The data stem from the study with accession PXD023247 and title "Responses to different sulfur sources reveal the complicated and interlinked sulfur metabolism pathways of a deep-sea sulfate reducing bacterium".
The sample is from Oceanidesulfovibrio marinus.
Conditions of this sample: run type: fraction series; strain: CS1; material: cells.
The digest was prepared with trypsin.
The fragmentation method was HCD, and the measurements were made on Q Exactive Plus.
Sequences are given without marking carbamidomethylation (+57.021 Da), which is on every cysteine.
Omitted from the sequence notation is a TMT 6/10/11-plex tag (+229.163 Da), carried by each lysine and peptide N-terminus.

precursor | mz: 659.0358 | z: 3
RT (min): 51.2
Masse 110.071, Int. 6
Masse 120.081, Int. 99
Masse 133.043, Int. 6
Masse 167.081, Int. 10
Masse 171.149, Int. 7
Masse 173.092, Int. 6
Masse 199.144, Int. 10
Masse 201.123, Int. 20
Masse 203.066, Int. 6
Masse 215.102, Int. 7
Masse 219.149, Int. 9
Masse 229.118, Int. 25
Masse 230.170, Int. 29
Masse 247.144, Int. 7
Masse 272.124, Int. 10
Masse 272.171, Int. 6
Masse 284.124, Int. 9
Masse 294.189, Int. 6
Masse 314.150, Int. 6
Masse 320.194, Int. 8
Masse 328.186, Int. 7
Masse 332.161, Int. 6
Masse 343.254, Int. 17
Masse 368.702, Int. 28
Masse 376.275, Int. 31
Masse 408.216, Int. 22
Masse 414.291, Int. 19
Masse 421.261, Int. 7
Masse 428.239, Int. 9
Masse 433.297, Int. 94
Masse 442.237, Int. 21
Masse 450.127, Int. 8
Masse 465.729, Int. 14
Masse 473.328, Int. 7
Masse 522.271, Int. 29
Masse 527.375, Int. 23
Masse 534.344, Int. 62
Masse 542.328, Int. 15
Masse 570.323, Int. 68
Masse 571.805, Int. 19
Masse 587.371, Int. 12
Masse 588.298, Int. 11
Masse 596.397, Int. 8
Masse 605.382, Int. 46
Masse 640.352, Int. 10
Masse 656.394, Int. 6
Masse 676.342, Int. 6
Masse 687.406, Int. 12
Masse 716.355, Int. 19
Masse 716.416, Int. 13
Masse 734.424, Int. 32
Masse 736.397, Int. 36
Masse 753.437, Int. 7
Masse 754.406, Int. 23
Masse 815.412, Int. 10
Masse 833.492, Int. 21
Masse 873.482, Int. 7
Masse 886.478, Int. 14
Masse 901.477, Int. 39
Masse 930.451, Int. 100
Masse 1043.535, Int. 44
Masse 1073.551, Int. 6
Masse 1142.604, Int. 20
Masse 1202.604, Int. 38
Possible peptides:
1. WGDAGVDIVVEATGK (confidence 99%)
Formula: C83[13C]8H145N19[15N]2O27; Theoretical neutral mass: 1974.0828 Da; Precursor mass error: +1.4 ppm; Bonds covered: 10 of 14; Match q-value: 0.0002; Protein: Glyceraldehyde-3-phosphate dehydrogenase (gap, A0A6P1ZG86); Protein positions: 85-99; Taxon: Oceanidesulfovibrio marinus; Measured neutral mass: 1974.086 Da; Order taken from the database: W1-D3, A4-G5, V6-D7
Fragment annotation:
- 230.170: whole tag
- 272.124: int(GVD)
- 294.189: y4-H2O^2
- 328.186: int(VDI)
- 376.275: y1
- 433.297: y2
- 534.344: y3
- 587.371: y4-H2O
- 588.298: b3
- 605.382: y4
- 716.355: b5
- 716.416: y5-H2O
- 734.424: y5
- 833.492: y6
- 930.451: b7
- 1043.535: b8
- 1142.604: b9